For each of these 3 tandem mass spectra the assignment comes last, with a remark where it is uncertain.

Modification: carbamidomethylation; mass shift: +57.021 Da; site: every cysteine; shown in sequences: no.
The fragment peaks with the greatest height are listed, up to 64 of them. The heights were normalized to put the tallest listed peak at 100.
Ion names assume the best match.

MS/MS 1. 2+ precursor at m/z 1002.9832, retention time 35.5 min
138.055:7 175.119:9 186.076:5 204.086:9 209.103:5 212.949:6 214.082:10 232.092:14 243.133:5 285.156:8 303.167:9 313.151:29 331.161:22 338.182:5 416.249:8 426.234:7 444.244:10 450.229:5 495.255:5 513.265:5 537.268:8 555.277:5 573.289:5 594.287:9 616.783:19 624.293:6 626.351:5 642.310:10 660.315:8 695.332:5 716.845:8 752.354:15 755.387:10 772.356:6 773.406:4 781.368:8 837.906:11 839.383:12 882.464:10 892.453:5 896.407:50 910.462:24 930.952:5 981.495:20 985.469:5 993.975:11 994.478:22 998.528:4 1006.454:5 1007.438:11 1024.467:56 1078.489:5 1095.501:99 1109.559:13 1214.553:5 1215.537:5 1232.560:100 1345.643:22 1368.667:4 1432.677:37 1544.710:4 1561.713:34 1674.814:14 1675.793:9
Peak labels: 175.119 = y1 +R, 450.229 = y4 +SST, 537.268 = y5 +S, 594.287 = y6 +G, 695.332 = y7 +T, 752.354 = y8 +G, 839.383 = y9 +S, 896.407 = y10 +G, 1024.467 = y11 +Q, 1095.501 = y12 +A, 1232.560 = y13 +H, 616.783 = y13(2+), 1345.643 = y14 +L, 1432.677 = y15 +S, 716.845 = y15(2+), 1561.713 = y16 +E, 781.368 = y16(2+), 1674.814 = y17 +I, 837.906 = y17(2+), 930.952 = y19(2+) +SV, 232.092 = b3 +SGS, 331.161 = b4 +V, 444.244 = b5 +I, 573.289 = b6 +E, 660.315 = b7 +S, 773.406 = b8 +L, 910.462 = b9 +H, 981.495 = b10 +A, 1109.559 = b11 +Q, 555.277 = b11(2+), 1006.454 = y11-H2O, 1007.438 = y11-NH3, 1078.489 = y12-NH3, 1214.553 = y13-H2O, 1215.537 = y13-NH3, 1544.710 = y16-NH3, 772.356 = y16-H2O(2+), 214.082 = b3-H2O, 313.151 = b4-H2O, 426.234 = b5-H2O, 642.310 = b7-H2O, 755.387 = b8-H2O, 892.453 = b9-H2O, 303.167 = a4, 416.249 = a5, 882.464 = a9, 993.975 = prec-H2O(2+), 994.478 = prec-NH3(2+), 209.103 = int(HA), 243.133 = int(IE), 338.182 = int(SLH)
Potential peptides:
- SGSVIESLHAQGSGTGSSSTR - 75%

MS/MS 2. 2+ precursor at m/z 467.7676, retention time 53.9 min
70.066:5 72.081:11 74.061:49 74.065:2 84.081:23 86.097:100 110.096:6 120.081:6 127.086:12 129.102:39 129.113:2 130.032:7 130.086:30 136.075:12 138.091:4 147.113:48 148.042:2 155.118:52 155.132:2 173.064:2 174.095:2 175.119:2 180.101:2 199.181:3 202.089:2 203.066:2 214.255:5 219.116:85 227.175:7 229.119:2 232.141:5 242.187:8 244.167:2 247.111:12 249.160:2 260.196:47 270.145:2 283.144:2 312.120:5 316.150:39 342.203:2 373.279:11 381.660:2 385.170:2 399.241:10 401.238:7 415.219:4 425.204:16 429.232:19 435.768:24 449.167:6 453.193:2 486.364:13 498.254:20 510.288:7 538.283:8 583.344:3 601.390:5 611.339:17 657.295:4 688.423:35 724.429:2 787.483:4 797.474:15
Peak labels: 147.113 = y1 +K, 260.196 = y2 +L, 373.279 = y3 +L, 486.364 = y4 +I, 601.390 = y5 +D, 449.167 = b4, 129.102 = y1-H2O, 130.086 = y1-NH3, 242.187 = y2-H2O, 270.145 = b3-CH4SO, 385.170 = b4-CH4SO, 498.254 = b5-CH4SO, 611.339 = b6-CH4SO, 435.768 = prec-CH4SO(2+), 342.203 = int(DIL), 72.081 = imm. V, 84.081 = imm. K-NH3, 86.097 = imm. L/I
Potential peptides:
- SM[+15.9949]VDILLK - 70%
- M[+15.9949]SN[+0.9840]VLLLK - 5%
Another sequence also explains some of the peaks.

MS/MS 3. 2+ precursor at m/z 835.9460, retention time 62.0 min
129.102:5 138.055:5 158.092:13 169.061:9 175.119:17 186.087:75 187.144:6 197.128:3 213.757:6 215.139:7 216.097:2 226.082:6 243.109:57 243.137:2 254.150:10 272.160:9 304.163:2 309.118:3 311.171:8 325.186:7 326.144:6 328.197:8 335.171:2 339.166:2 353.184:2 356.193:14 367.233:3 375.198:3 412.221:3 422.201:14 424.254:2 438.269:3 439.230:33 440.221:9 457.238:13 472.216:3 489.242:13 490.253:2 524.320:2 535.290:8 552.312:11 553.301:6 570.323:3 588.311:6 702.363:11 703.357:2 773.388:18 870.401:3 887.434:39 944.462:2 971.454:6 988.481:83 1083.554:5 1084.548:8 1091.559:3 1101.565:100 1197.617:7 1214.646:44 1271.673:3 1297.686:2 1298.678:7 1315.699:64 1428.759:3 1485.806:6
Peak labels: 175.119 = y1 +R, 304.163 = y2 +E, 375.198 = y3 +A, 489.242 = y4 +N, 588.311 = y5 +V, 773.388 = y7 +AN, 887.434 = y8 +N, 988.481 = y9 +T, 1101.565 = y10 +L, 1214.646 = y11 +I, 1315.699 = y12 +T, 1485.806 = y14 +GL, 186.087 = b2 +NA, 243.109 = b3 +G, 356.193 = b4 +L, 457.238 = b5 +T, 570.323 = b6 +I, 472.216 = y4-NH3, 870.401 = y8-NH3, 971.454 = y9-NH3, 1083.554 = y10-H2O, 1084.548 = y10-NH3, 1197.617 = y11-NH3, 1297.686 = y12-H2O, 1298.678 = y12-NH3, 169.061 = b2-NH3, 226.082 = b3-NH3, 339.166 = b4-NH3, 439.230 = b5-H2O, 552.312 = b6-H2O, 553.301 = b6-NH3, 158.092 = a2, 328.197 = a4, 187.144 = int(LT-CO), 197.128 = int(LT-H2O), 215.139 = int(LT), 216.097 = int(TN), 254.150 = int(GLT-H2O), 272.160 = int(GLT)
Potential peptides:
- NAGLTILTNANVNAER - 75%

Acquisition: The sample was prepared from Dreissena polymorpha. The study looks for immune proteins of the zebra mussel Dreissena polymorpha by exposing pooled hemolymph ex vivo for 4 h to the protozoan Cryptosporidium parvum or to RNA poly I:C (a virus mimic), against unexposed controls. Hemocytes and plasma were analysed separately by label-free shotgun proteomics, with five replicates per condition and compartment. Hemolymph centrifuged into hemocytes (Tri-reagent extraction) and plasma (acetone precipitation); short SDS-PAGE migration, single band, trypsin digestion; nanoLC C18 90 min gradient, Q Exactive HF data-dependent Top20, spectral counting. Protein cleavage by trypsin. The spectra were recorded on Q Exactive HF.